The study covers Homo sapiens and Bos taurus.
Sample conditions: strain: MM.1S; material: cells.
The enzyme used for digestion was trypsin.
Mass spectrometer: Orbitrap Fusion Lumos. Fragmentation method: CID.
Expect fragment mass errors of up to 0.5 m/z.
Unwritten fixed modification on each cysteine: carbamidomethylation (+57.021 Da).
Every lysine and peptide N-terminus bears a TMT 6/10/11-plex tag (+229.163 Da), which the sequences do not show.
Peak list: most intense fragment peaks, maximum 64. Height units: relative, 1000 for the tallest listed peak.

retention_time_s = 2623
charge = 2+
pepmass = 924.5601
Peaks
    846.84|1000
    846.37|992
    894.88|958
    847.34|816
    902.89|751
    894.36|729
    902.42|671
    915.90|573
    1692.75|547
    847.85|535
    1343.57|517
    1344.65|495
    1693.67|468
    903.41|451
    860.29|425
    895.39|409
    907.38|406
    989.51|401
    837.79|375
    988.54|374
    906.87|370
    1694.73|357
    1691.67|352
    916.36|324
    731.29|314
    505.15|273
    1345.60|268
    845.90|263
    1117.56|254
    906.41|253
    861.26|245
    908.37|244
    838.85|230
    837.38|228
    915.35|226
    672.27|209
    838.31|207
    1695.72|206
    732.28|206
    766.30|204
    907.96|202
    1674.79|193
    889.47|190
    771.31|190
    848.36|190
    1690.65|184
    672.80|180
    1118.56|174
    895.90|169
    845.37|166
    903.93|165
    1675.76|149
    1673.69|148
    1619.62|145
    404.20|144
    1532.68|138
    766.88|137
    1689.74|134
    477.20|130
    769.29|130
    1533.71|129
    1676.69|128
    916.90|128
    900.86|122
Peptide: SSTPEEVKKR (confident, 99%)
PTMs: only the fixed ones
Molecular formula: C72[13C]12H145N18[15N]3O24
Calculated monoisotopic mass: 1847.1085 Da
Cleavages seen: 7 of 9
Peaks accounted for: 404.20 (b2); 477.20 (a3); 505.15 (b3); 672.27 (y7 2+); 731.29 (b5); 766.30 (y9 2+); 837.38 (b9 2+); 860.29 (b6); 861.26 (b6 iso1); 889.47 (y3); 915.35 (parent-H2O 2+); 916.36 (parent-NH3 2+); 988.54 (y4); 1117.56 (y5); 1118.56 (y5 iso1); 1343.57 (y7); 1344.65 (y7 iso1); 1673.69 (b9)